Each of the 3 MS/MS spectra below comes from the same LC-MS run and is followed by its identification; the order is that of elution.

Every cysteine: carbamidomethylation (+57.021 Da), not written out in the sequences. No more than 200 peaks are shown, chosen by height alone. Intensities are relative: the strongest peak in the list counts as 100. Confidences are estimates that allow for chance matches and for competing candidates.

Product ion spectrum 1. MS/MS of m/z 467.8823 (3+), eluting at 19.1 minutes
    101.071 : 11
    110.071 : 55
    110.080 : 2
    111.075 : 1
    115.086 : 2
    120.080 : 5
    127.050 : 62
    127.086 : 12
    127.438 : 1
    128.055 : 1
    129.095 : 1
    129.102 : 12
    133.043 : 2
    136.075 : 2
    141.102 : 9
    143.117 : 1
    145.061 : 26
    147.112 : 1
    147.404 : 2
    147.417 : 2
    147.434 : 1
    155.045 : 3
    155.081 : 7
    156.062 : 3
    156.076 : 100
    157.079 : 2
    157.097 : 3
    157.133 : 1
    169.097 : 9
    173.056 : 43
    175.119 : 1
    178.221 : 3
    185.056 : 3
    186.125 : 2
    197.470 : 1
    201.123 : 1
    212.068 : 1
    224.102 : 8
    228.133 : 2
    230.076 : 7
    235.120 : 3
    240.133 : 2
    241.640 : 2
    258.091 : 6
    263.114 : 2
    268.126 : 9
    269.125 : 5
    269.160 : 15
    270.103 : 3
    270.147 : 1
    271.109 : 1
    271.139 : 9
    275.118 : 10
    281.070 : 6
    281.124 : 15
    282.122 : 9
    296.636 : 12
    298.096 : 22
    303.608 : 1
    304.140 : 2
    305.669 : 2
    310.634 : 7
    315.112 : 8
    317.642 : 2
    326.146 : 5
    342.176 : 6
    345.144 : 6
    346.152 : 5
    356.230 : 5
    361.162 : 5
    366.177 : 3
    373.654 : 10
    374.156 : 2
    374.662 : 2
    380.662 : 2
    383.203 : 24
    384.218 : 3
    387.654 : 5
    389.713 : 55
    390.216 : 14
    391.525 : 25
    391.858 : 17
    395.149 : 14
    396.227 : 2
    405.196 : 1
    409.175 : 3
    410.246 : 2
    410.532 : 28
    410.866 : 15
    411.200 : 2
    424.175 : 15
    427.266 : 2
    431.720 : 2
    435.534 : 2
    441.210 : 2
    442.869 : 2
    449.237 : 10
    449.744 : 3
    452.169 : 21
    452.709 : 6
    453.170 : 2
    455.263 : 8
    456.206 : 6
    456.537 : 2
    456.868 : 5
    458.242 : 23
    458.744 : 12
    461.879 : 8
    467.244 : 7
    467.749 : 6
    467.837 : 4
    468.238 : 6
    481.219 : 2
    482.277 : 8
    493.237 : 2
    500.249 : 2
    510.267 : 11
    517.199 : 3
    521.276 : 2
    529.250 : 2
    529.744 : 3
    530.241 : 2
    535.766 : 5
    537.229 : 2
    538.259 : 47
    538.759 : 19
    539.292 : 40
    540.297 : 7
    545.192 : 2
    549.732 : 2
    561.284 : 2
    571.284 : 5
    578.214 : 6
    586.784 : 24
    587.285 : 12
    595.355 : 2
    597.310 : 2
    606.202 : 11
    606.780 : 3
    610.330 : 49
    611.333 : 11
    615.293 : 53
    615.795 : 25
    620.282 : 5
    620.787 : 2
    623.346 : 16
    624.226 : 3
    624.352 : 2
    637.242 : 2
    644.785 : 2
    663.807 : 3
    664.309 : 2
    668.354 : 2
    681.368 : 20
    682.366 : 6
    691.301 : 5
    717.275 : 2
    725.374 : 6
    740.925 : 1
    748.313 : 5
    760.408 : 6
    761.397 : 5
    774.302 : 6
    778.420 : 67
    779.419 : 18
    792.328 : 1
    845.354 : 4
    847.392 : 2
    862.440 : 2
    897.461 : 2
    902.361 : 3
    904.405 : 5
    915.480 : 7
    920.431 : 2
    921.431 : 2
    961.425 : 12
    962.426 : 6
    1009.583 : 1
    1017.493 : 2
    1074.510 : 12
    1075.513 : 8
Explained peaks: 110.071 immonium H | 111.075 immonium H 13C | 127.086 int(GP-CO) | 129.102 int(GV-CO) | 133.043 immonium C(cam) | 141.102 int(PA-CO) | 145.061 a2 | 155.045 b2-H2O | 155.081 int(GP) | 156.076 y1 | 157.079 y1 13C | 157.097 int(GV) | 169.097 int(PA) | 173.056 b2 | 212.068 b3-H2O | 228.133 int(NI) | 230.076 b3 | 235.120 int(HP) | 240.133 int(PAA) | 241.640 y4²⁺ | 258.091 int(PC) | 269.160 y2 | 270.103 int(DGP) | 270.147 y5²⁺ | 271.139 int(GVN) | 298.096 int(CH) | 303.608 b6-H2O²⁺ | 305.669 y6²⁺ | 315.112 int(GPC) | 342.176 int(AGVN) | 366.177 y3-NH3 | 383.203 y3 | 384.218 int(GVNI) | 387.654 b8-H2O²⁺ | 389.713 y8²⁺ | 390.216 y8²⁺ 13C | 391.525 y11³⁺ | 391.858 y11³⁺ 13C | 395.149 int(PCH) | 396.227 int(PAAGV) | 410.532 y12³⁺ | 410.866 y12³⁺ 13C | 411.200 y12³⁺ 13C2 | 452.169 int(GPCH) | 453.170 int(GPCH) 13C | 458.242 y9²⁺ | 458.744 y9²⁺ 13C | 461.879 p-H2O³⁺ | 482.277 y4 | 510.267 int(PAAGVN) | 529.744 y10-NH3²⁺ | 530.241 y10-NH3²⁺ 13C | 538.259 y10²⁺ | 538.759 y10²⁺ 13C | 539.292 y5 | 540.297 y5 13C | 586.784 y11²⁺ | 587.285 y11²⁺ 13C | 606.202 b6-H2O | 606.780 y12-NH3²⁺ | 610.330 y6 | 611.333 y6 13C | 615.293 y12²⁺ | 615.795 y12²⁺ 13C | 663.807 y13-H2O²⁺ | 664.309 y13-H2O²⁺ 13C | 681.368 y7 | 682.366 y7 13C | 761.397 y8-NH3 | 774.302 b8-H2O | 778.420 y8 | 779.419 y8 13C | 902.361 b10-H2O | 915.480 y9
Call: GDGPCHPAAGVNIH
Confidence: 99%
Competing matches: n/a

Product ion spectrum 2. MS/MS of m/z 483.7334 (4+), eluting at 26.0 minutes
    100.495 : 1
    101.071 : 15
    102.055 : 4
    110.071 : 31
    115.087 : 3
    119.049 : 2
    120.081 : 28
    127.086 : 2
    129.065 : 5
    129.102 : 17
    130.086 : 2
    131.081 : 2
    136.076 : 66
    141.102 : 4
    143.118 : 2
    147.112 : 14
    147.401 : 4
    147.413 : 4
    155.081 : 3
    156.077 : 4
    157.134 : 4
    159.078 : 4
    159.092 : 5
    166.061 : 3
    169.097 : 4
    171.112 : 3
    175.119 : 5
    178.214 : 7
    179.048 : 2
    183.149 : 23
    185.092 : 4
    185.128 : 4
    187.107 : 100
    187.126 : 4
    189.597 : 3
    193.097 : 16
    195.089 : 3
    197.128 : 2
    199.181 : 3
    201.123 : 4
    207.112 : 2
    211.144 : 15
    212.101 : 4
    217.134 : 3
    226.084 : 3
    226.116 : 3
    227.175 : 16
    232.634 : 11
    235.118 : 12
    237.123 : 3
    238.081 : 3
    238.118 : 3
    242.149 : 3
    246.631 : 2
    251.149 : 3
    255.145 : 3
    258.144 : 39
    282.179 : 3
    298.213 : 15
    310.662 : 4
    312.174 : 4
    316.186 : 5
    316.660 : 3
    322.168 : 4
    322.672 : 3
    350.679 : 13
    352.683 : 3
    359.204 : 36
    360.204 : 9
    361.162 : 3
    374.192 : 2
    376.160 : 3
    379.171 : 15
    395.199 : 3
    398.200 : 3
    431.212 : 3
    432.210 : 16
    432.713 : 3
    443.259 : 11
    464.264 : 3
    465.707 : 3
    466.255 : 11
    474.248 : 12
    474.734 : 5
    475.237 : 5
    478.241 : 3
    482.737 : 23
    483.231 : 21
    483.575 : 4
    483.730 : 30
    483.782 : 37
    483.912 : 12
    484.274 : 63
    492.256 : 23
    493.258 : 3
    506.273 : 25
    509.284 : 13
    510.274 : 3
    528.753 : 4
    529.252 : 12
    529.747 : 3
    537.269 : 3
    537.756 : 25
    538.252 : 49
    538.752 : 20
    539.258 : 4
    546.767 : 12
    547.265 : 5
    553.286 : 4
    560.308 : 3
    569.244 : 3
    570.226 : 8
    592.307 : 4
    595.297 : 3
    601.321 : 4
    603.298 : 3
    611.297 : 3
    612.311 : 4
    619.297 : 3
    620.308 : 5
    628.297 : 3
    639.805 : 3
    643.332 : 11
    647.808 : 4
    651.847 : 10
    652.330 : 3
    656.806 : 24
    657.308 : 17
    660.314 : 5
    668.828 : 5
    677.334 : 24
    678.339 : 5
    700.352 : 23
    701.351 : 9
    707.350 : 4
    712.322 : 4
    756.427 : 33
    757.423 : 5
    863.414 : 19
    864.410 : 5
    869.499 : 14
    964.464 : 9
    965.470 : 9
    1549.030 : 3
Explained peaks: 101.071 immonium Q | 110.071 immonium H | 120.081 immonium F | 136.076 immonium Y | 175.119 y1 | 185.092 int(PS) | 195.089 int(HG) | 201.123 int(SL) | 235.118 b2 | 242.149 int(LQ) | 246.631 b5²⁺ | 258.144 int(GSL) | 310.662 b6²⁺ | 322.168 y5²⁺ | 322.672 y5²⁺ 13C | 350.679 y6²⁺ | 359.204 y3 | 360.204 y3 13C | 361.162 b4-H2O | 379.171 b4 | 395.199 int(HGSL) | 432.210 y7²⁺ | 432.713 y7²⁺ 13C | 464.264 a5 | 474.248 b5-H2O | 483.730 p⁴⁺ | 492.256 b5 | 493.258 b5 13C | 506.273 y4 | 537.756 y9-H2O²⁺ | 538.252 y9-NH3²⁺ | 538.752 y9-NH3²⁺ 13C | 539.258 y9-NH3²⁺ 13C2 | 546.767 y9²⁺ | 547.265 y9²⁺ 13C | 619.297 y10-H2O²⁺ | 620.308 b6 | 628.297 y10²⁺ | 643.332 y5 | 647.808 y11-H2O²⁺ | 656.806 y11²⁺ | 657.308 y11²⁺ 13C | 660.314 b7-NH3 | 677.334 b7 | 678.339 b7 13C | 700.352 y6 | 701.351 y6 13C | 712.322 y12-NH3²⁺ | 863.414 y7 | 864.410 y7 13C | 964.464 y8 | 965.470 y8 13C
Call: PHGSLQGYQTYGHFPSR
Confidence: 99%
Competing matches: n/a

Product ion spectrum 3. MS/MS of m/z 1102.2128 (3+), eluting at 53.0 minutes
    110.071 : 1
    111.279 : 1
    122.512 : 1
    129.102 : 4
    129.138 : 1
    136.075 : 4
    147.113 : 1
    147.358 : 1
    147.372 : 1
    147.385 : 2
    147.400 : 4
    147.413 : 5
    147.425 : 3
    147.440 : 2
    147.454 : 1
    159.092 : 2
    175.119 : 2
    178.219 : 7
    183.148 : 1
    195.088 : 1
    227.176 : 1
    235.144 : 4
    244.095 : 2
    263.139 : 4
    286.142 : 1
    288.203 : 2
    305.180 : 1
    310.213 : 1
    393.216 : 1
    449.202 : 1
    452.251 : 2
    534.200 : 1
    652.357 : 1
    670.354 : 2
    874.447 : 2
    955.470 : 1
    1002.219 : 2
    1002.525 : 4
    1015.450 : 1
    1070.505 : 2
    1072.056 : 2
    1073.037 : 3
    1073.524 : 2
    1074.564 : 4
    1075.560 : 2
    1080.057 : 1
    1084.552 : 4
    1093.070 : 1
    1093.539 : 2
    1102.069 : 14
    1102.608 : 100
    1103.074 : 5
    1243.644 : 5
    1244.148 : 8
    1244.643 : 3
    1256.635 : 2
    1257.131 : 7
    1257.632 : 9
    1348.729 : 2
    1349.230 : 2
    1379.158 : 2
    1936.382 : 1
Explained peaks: 110.071 immonium H | 129.102 y1-H2O | 136.075 immonium Y | 147.113 y1 | 159.092 immonium W | 235.144 a2 | 263.139 b2 | 286.142 int(EGV) | 305.180 y3 | 449.202 b4 | 452.251 y4 | 670.354 y6 | 874.447 y8 | 1074.564 y10 | 1075.560 y10 13C | 1257.131 y23²⁺ | 1257.632 y23²⁺ 13C
Call: VYEGVGWNIQGVHTQGYNNISLGFAFFGTK via the M+1 peak
Confidence: 85%
Competing matches: n/a

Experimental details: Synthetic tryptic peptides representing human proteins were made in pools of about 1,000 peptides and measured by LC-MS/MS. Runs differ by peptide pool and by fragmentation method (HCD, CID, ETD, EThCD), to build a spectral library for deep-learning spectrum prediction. Sample details: run type: standard; material: synthetic tryptic peptide pool. Instrument: Orbitrap Fusion ETD, HCD. The peptides are synthetic standards.